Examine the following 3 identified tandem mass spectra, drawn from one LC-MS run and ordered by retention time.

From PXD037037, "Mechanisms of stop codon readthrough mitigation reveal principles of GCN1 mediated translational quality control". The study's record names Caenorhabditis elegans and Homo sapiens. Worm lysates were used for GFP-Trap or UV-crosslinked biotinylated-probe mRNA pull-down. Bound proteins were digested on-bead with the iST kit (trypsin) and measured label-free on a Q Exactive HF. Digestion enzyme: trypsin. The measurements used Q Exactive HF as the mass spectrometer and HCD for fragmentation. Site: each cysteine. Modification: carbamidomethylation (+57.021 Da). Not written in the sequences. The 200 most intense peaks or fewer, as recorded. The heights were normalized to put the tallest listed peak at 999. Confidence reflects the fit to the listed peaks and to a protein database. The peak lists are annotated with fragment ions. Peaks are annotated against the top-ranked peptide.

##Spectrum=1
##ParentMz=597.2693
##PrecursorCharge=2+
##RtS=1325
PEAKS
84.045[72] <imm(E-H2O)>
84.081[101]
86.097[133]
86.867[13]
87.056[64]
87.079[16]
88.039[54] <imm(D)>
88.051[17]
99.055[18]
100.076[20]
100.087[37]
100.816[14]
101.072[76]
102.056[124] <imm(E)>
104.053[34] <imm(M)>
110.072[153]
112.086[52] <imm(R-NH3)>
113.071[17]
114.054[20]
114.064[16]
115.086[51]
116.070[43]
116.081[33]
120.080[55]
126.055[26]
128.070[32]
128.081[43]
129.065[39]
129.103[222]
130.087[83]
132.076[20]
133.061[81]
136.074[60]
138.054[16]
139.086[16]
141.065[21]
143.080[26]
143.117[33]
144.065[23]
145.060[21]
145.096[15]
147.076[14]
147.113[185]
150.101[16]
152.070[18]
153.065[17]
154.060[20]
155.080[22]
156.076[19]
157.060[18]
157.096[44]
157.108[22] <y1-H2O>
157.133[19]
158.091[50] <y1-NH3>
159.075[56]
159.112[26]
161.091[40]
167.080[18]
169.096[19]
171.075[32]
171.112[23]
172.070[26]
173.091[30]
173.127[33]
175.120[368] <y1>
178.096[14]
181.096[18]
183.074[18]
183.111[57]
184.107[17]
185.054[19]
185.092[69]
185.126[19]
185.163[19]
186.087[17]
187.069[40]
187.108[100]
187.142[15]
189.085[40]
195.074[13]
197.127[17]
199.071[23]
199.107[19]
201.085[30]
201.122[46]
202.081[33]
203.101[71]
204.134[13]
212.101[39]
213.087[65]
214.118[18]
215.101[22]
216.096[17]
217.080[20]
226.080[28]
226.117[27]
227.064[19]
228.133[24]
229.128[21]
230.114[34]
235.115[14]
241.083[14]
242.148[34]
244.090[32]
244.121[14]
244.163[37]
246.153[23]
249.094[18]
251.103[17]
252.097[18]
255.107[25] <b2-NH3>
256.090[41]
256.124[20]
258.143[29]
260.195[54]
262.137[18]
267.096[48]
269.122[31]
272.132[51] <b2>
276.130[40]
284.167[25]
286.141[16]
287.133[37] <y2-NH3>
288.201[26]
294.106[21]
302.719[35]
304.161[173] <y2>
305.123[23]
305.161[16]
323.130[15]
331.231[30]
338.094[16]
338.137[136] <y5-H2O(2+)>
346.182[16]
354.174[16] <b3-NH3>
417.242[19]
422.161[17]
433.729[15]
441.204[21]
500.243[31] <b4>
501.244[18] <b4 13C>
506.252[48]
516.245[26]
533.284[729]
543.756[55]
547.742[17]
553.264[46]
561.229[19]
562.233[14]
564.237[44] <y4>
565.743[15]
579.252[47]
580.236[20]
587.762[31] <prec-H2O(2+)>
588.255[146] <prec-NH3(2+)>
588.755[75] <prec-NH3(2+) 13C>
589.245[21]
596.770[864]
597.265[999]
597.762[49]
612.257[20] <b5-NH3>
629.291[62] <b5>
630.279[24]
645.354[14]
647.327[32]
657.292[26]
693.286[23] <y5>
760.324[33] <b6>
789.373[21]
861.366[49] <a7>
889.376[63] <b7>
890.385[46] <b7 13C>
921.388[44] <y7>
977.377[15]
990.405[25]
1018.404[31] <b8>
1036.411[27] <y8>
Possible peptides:
1. RDVEEMEER as its M+1 isotope: 99%
Measured neutral mass: 1192.524 Da (M+1 peak)

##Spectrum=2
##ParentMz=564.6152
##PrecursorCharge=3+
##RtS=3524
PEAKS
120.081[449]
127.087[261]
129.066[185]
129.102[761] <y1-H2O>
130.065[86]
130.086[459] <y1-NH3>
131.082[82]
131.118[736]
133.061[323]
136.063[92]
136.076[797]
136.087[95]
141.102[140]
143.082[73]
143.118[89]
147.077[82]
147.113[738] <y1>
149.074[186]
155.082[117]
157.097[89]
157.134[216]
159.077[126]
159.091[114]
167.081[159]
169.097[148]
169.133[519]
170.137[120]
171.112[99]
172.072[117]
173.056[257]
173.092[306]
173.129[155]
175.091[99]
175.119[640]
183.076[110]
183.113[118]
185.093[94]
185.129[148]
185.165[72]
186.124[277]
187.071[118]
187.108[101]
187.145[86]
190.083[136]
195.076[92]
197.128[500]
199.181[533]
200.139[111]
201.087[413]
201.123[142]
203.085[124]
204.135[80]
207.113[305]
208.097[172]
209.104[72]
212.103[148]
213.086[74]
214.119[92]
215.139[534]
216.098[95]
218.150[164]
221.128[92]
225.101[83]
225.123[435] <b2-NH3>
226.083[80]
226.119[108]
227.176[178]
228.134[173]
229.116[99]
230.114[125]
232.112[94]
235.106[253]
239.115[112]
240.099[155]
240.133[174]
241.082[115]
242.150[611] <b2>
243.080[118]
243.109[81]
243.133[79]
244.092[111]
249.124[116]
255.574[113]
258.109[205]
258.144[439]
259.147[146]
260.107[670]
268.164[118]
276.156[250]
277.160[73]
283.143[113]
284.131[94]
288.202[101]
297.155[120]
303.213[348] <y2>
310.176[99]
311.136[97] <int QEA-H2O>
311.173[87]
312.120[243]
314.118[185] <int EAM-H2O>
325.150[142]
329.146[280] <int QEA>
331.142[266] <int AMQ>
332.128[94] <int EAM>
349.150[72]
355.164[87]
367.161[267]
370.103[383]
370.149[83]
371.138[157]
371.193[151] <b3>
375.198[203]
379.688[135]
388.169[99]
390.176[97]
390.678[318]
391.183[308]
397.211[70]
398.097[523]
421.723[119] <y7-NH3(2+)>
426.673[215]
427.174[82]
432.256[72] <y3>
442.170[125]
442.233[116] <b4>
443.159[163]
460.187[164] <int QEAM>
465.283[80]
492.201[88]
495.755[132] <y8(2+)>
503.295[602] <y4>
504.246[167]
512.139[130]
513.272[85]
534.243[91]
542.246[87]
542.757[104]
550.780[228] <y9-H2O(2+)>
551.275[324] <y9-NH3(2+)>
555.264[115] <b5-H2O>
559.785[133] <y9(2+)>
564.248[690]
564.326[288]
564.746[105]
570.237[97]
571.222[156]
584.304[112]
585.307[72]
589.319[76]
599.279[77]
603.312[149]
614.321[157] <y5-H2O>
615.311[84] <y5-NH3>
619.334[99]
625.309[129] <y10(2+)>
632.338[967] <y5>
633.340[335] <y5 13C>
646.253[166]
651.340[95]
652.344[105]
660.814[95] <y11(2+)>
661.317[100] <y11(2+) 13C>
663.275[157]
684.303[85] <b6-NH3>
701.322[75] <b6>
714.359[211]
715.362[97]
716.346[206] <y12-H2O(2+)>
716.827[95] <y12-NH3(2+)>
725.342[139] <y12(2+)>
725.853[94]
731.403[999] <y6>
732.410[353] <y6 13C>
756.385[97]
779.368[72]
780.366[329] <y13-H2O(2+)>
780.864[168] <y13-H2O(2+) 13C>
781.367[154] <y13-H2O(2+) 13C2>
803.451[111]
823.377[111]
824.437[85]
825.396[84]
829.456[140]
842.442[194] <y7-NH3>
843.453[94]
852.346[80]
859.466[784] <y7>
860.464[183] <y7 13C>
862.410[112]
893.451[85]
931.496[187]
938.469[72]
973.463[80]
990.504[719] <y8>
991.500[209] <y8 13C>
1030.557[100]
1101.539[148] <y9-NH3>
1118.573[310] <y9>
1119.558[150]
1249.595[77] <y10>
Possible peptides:
1. IQEAMQMQVEAERK as its M+1 isotope: 99%
Measured neutral mass: 1690.824 Da (M+1 peak)

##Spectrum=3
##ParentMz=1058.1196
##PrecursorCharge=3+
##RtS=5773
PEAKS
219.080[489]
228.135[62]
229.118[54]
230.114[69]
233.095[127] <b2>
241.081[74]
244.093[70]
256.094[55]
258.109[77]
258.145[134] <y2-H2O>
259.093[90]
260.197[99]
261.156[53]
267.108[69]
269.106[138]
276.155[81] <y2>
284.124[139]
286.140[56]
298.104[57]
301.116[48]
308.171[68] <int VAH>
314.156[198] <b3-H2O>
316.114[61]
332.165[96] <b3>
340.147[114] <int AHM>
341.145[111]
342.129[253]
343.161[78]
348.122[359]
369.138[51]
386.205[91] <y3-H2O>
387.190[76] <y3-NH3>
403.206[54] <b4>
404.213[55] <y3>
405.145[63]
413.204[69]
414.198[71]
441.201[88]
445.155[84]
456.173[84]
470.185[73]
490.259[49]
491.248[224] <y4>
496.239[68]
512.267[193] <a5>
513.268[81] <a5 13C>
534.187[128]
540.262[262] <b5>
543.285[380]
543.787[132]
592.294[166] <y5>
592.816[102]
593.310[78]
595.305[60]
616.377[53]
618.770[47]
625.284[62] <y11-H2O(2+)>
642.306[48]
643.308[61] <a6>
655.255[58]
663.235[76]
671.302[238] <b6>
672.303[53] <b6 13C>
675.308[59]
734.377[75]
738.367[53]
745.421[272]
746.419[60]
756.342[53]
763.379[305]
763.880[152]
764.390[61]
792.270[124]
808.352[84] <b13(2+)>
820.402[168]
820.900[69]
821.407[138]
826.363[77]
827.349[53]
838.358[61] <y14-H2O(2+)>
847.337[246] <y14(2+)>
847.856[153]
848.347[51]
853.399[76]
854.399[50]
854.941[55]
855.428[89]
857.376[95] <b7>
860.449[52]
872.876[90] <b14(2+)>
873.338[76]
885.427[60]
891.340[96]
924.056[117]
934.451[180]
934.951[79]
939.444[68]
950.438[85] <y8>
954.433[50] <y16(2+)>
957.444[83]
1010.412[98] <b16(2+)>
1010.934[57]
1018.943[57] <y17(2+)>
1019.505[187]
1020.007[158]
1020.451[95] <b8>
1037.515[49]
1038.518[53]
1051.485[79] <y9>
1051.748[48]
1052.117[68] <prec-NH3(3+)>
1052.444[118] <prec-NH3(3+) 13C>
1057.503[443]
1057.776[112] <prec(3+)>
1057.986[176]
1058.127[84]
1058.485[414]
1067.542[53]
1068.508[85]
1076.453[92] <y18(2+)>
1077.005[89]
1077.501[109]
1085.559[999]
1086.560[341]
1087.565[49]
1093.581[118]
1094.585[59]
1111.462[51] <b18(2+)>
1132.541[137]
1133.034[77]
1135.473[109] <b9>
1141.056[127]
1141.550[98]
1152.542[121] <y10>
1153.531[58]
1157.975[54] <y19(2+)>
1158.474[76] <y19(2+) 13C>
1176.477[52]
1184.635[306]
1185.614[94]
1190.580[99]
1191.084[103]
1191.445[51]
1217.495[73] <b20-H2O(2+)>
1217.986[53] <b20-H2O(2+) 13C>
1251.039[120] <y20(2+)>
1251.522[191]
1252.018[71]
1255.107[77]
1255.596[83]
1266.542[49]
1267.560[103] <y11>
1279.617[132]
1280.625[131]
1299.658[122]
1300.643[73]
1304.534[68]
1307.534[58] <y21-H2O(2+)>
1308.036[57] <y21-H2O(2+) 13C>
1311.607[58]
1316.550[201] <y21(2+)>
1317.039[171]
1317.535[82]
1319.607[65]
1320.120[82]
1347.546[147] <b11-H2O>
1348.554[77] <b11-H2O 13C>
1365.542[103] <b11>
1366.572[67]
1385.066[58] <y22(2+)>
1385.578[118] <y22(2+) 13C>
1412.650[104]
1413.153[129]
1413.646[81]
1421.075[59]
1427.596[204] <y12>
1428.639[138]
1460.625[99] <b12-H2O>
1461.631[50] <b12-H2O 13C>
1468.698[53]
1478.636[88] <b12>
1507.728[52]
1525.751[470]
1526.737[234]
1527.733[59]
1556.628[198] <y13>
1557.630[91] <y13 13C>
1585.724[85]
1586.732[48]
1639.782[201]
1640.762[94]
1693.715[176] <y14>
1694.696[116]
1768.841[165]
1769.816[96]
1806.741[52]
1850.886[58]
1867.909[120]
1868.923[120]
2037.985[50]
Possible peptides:
1. MTVAHMWYDETIHECDTTETQTSQEK as its M+1 isotope: 99%
Measured neutral mass: 3171.337 Da (M+1 peak)